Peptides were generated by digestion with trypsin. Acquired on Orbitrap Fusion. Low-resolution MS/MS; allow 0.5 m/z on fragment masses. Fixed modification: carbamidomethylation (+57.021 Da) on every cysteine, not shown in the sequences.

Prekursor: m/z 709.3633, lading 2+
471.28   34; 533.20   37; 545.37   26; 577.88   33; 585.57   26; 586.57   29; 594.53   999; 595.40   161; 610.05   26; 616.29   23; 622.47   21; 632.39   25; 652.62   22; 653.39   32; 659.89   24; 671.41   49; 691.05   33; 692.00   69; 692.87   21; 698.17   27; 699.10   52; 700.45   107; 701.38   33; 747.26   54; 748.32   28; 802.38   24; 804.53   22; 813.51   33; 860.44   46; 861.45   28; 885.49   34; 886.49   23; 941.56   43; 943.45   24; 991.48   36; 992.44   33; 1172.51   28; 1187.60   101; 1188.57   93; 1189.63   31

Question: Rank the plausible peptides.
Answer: VMPVMIDVGTNNK
Match confidence: 99%

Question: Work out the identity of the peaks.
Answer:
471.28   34 [unknown]; 533.20   37 [y(5)]; 545.37   26 [unknown]; 577.88   33 [unknown]; 585.57   26 [unknown]; 586.57   29 [unknown]; 594.53   999 [y(11)++]; 595.40   161 [unknown]; 610.05   26 [unknown]; 616.29   23 [unknown]; 622.47   21 [unknown]; 632.39   25 [y(6)]; 652.62   22 [unknown]; 653.39   32 [b(6)-H2O]; 659.89   24 [y(12)++]; 671.41   49 [b(6)]; 691.05   33 [unknown]; 692.00   69 [unknown]; 692.87   21 [unknown]; 698.17   27 [unknown]; 699.10   52 [unknown]; 700.45   107 [parent-H2O++]; 701.38   33 [unknown]; 747.26   54 [unknown]; 748.32   28 [unknown]; 802.38   24 [unknown]; 804.53   22 [unknown]; 813.51   33 [unknown]; 860.44   46 [y(8)]; 861.45   28 [y(8) 13C]; 885.49   34 [b(8)]; 886.49   23 [b(8) 13C]; 941.56   43 [unknown]; 943.45   24 [unknown]; 991.48   36 [y(9)]; 992.44   33 [unknown]; 1172.51   28 [unknown]; 1187.60   101 [y(11)]; 1188.57   93 [y(11) 13C]; 1189.63   31 [unknown]

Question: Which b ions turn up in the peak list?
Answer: b6 and b8.

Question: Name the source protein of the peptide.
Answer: Malic enzyme (KP509_22G025900, A0A8T2S3G5), residues 225 to 237.